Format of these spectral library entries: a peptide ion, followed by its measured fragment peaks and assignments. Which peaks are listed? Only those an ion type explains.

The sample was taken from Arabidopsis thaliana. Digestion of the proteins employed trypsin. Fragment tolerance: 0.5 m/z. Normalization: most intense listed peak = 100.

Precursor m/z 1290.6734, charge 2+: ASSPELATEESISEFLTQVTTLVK
561.3 17 y5
660.5 15 y6
788.5 11 y7
868.5 8 b9-18
889.5 45 y8
1002.6 30 y9
1074.5 10 a11
1084.5 17 b11-18
1102.5 12 b11
1149.7 56 y10
1168.4 29 y21(2+)
1278.8 12 y11
1365.8 100 y12
1478.9 22 y13
1565.9 53 y14
1673.9 8 b16-18
1694.9 32 y15
1764.9 8 a17
1774.9 8 b17-18
1823.9 18 y16
1925.0 28 y17
1996.0 17 y18
Est. probability: 0.99